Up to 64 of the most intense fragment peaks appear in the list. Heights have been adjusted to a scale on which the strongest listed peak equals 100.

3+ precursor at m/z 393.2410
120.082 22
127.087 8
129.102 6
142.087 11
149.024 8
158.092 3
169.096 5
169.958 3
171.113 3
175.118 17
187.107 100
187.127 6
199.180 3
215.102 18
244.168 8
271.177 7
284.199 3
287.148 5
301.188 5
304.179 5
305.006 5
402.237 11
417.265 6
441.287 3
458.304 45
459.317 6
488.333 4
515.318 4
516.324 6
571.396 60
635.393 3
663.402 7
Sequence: FRLVFLTGPK
Confidence: firm
Modified residues: none
Formula: C58H92N14O12
Calculated mass: 1176.7019 Da
Precursor error: -0.6 ppm
Backbone bonds with an ion: 7 of 9
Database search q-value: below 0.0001
From protein: Glycogen accumulation regulator GarA (garA, P9WJA9)
Location: 142-151
Precursor neutral mass: 1176.701 Da
Assigned peaks: immonium F 120.082, y1-H2O 129.102, y2 244.168, b2-NH3 287.148, y3 301.188, b2 304.179, y4 402.237, b3 417.265, y5 515.318, b4 516.324, b5 663.402

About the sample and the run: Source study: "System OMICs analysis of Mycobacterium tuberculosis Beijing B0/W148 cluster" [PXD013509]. The sample material stems from Mycobacterium tuberculosis. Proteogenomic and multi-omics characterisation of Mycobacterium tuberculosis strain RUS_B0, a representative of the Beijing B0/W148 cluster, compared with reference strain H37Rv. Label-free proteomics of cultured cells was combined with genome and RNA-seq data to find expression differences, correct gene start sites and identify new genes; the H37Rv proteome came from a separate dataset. Proteolysis was carried out with trypsin. Instrument used: Q Exactive.